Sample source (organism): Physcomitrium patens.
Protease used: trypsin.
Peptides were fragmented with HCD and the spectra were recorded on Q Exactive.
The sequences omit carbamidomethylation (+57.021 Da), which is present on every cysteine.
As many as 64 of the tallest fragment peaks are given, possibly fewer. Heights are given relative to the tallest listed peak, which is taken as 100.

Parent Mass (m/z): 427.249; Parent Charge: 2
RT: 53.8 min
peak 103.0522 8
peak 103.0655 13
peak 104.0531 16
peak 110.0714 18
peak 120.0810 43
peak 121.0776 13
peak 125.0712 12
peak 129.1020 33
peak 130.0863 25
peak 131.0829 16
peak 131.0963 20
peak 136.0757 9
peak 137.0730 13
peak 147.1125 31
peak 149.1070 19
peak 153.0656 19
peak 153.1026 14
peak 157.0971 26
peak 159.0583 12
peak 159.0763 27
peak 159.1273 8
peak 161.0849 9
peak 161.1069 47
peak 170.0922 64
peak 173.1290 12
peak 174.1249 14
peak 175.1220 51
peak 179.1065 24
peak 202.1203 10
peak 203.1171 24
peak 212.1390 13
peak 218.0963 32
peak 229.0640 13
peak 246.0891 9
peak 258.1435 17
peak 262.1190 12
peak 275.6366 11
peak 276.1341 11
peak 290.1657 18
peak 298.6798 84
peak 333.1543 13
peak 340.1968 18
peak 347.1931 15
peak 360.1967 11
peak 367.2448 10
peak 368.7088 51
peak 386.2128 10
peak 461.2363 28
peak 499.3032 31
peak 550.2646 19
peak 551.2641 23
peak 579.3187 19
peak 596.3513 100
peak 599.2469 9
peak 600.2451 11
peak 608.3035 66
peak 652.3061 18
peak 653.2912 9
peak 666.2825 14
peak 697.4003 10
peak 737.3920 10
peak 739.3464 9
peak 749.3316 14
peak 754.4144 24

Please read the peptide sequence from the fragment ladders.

Precursor m/z = 427.249, charge = 2+, neutral mass = 852.483 Da.

With water plus a proton (19.018) as the starting point, the y ladder from the C-terminus reads:
y 386.2128: +367.1950 = unidentified residues
y 499.3032: +113.0904 = L/I
y 596.3513: +97.0481 = P
y 697.4003: +101.0490 = T
y 754.4144: +57.0141 = G
Remaining mass between the last y ion and MH+: 99.08 = V

b ions in order from the N-terminus, measured from a proton (1.007):
b 157.0971: +156.0898 = perhaps R, or G + V (order unknown)
b 258.1435: +101.0464 = T

That gives VGTPL[367.1950 Da]; these steps do not settle the rest. Read L as L or I.

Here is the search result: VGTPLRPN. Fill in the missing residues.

367.1950: RPN, 367.197 by calculation
The whole peptide comes to 852.482 Da, against 852.483 measured.

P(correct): 0.98
Matched peaks:
m/z 386.2128: y3
m/z 499.3032: y4
m/z 596.3513: y5
m/z 298.6798: y5++
m/z 697.4003: y6
m/z 754.4144: y7
m/z 157.0971: b2
m/z 258.1435: b3
m/z 579.3187: y5-NH3
m/z 290.1657: y5-NH3++
m/z 340.1968: y6-H2O++
m/z 737.3920: y7-NH3
m/z 368.7088: y7-H2O++
m/z 129.1020: a2
m/z 367.2448: internal PLR